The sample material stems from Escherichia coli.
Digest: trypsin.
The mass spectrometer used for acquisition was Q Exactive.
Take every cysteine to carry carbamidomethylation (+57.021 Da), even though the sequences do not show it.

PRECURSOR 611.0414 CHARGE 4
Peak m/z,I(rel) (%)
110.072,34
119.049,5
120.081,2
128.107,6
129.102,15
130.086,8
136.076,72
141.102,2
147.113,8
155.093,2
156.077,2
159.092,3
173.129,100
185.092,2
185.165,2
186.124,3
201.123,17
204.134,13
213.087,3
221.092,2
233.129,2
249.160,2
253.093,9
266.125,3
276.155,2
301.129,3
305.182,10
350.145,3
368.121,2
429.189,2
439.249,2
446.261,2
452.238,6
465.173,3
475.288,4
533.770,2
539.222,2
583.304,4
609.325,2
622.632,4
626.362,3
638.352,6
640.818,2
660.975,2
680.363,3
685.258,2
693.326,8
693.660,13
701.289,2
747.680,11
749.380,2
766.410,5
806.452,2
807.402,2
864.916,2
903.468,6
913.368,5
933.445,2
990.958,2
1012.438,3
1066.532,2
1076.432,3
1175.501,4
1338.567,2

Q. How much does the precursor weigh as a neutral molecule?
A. 2440.136 Da, i.e. (m/z − 1.00728) × 4.

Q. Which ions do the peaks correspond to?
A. 147.113 is y1 | 204.134 is y2 | 305.182 is y3 | 475.288 is y5 | 638.352 is y6 | 766.410 is y7 | 903.468 is y8 | 452.238 is y8^2 | 1066.532 is y9 | 533.770 is y9^2 | 583.304 is y10^2 | 640.818 is y11^2 | 807.402 is y14^2 | 864.916 is y15^2 | 933.445 is y16^2 | 622.632 is y16^3 | 990.958 is y17^2 | 660.975 is y17^3 | 693.326 is y18^3 | 747.680 is y19^3 | 201.123 is b2 | 1012.438 is b17^2 | 129.102 is y1-H2O | 130.086 is y1-NH3 | 186.124 is y2-H2O | 749.380 is y7-NH3 | 173.129 is a2 | 185.092 is int. PD-CO | 213.087 is int. PD | 221.092 is int. GY | 253.093 is int. DH | 266.125 is int. HQ | 301.129 is int. YH | 350.145 is int. PDH | 368.121 is int. DHD | 429.189 is int. YHQ | 465.173 is int. PDHD | 685.258 is int. PDHDGY | 110.072 is Imm-H | 136.076 is Imm-Y | 693.660 is y18^3+i

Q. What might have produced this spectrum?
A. SLYPDHDGYLDVYHQYGLTGK
Confidence: very strong, 99%